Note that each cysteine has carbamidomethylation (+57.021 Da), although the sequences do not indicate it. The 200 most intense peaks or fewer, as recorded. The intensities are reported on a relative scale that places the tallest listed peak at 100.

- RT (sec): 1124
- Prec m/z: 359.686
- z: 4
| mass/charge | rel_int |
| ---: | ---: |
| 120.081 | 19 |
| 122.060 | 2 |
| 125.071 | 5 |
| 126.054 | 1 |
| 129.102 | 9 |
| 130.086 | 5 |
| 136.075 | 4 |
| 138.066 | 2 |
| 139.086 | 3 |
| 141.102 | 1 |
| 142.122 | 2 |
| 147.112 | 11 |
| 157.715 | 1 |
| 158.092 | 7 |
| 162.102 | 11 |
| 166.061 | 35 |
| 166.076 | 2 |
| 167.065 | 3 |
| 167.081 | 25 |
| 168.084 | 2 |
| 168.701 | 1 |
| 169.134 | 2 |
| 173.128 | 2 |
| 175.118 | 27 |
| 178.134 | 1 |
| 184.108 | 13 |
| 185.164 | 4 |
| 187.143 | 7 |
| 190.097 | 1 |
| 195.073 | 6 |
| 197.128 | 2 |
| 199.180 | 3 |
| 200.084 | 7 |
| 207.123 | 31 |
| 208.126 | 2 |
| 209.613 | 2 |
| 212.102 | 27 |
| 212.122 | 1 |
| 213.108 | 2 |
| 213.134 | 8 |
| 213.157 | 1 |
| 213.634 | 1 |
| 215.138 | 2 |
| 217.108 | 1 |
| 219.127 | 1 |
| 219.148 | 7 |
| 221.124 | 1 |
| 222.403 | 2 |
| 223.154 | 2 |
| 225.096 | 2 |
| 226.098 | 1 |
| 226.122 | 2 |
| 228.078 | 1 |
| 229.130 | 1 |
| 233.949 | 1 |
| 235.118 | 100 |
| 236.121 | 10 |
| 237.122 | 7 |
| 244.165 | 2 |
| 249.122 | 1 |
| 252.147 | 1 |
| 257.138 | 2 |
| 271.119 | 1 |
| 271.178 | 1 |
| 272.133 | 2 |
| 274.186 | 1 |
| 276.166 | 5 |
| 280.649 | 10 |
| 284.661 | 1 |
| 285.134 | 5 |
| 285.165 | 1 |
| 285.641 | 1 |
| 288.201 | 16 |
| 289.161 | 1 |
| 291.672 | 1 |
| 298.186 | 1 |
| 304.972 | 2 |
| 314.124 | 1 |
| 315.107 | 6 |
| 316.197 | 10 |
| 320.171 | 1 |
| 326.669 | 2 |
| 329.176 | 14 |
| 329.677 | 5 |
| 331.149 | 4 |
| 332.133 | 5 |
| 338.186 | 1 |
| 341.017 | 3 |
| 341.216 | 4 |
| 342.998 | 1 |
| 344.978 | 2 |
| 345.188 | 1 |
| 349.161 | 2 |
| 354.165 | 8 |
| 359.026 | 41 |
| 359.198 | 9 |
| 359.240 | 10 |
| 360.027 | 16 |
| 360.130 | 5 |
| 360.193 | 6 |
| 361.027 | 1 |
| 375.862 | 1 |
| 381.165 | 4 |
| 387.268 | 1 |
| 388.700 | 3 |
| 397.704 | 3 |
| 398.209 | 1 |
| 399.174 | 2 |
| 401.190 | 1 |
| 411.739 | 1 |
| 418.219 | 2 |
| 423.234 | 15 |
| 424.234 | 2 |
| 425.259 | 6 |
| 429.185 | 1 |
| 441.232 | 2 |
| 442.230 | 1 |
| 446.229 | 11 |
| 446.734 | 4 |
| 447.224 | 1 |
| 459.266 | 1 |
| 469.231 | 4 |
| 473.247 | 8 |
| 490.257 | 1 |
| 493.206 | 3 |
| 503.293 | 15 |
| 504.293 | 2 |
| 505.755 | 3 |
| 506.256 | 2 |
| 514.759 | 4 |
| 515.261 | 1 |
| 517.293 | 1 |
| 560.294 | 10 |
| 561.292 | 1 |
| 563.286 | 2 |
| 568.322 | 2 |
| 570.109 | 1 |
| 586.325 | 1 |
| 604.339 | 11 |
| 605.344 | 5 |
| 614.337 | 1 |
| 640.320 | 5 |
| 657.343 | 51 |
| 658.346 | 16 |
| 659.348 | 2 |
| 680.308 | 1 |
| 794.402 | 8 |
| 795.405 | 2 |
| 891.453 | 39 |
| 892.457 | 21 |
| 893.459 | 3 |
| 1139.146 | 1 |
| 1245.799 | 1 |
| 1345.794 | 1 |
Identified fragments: 175.12: y1 +R | 276.17: y2 +T | 423.23: y3 +F | 212.12: y3^2 | 560.29: y4 +H | 280.65: y4^2 | 657.34: y5 +P | 329.18: y5^2 | 794.40: y6 +H | 397.70: y6^2 | 891.45: y7 +P | 446.23: y7^2 | 514.76: y8^2 +H | 563.29: y9^2 +P | 375.86: y9^3 | 197.13: b2 +VP | 158.09: y1-NH3 | 272.13: y4-NH3^2 | 640.32: y5-NH3 | 320.17: y5-H2O^2 | 388.70: y6-H2O^2 | 505.76: y8-H2O^2 | 169.13: a2 | 349.16: internal-NPH | 469.23: internal-PHPH | 120.08: Imm-F | 329.68: y5^2+i | 398.21: y6^2+i | 424.23: y3+i | 446.73: y7^2+i | 506.26: y8-H2O^2+i | 515.26: y8^2+i | 658.35: y5+i | 659.35: y5+2i | 795.41: y6+i | 892.46: y7+i | 893.46: y7+2i
Call: VPNPHPHPHFTR (very strong)
PTMs: none | Monoisotopic mass: 1434.7269 Da | Intensity explained: 33% | Residues whose order the peaks leave open: V1-P2

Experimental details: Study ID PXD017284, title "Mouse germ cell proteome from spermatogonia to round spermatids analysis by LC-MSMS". The sample derives from Mus musculus. The sample: material: male germ cells; fraction: fraction 4. Proteolysis: trypsin. The fragmentation method was HCD, and the measurements were made on Q Exactive HF.